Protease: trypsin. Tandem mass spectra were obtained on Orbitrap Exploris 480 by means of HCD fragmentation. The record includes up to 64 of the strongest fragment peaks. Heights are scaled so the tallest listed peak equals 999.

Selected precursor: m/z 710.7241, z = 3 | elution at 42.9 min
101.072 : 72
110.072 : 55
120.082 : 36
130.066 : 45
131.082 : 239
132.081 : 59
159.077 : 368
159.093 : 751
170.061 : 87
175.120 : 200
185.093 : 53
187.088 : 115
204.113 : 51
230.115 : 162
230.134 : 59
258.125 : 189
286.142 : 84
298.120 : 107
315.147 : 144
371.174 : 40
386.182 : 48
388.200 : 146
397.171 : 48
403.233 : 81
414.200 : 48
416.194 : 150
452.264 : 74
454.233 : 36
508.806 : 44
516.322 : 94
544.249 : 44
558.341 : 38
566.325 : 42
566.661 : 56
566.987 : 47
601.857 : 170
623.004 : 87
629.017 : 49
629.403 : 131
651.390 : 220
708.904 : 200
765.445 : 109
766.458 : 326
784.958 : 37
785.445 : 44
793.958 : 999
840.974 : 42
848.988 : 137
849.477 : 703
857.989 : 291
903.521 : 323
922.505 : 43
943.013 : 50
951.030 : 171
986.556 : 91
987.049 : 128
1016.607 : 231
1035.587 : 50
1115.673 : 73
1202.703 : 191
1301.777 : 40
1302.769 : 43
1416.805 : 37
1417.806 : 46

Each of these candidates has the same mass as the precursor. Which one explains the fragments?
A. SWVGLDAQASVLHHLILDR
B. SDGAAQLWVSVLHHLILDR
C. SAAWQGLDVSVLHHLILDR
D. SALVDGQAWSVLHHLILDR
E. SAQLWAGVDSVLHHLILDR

C, sequence SAAWQGLDVSVLHHLILDR. Number of matched b and y ions: 13 for A, 15 for B, 26 for C, 15 for D and 18 for E.

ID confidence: 0.99
Annotation: 793.958 -> y14(2+), 159.093 -> imm. W, 849.477 -> y15-NH3(2+), 159.077 -> b2, 766.458 -> y6, 903.521 -> y7, 857.989 -> y15(2+), 131.082 -> a2, 1016.607 -> y8, 651.390 -> y11(2+), 175.120 -> y1, 708.904 -> y12(2+), 1202.703 -> y10, 258.125 -> internal AW, 951.030 -> y16(2+), 601.857 -> y10(2+), 230.115 -> b3, 416.194 -> b4, 388.200 -> a4, 315.147 -> internal WQ, 848.988 -> y15-H2O(2+), 629.403 -> y5, 987.049 -> y17(2+) M+1, 765.445 -> y13(2+), 516.322 -> y4, 986.556 -> y17(2+), 286.142 -> internal GLD, 403.233 -> y3, 452.264 -> y7(2+), 1115.673 -> y9, 101.072 -> imm. Q, 110.072 -> imm. H, 386.182 -> internal AWQ, 414.200 -> internal QGLD, 1417.806 -> y12 M+1, 508.806 -> y8(2+), 544.249 -> b5, 785.445 -> y14-NH3(2+), 1301.777 -> y11, 558.341 -> y9(2+), 1416.805 -> y12, 784.958 -> y14-H2O(2+)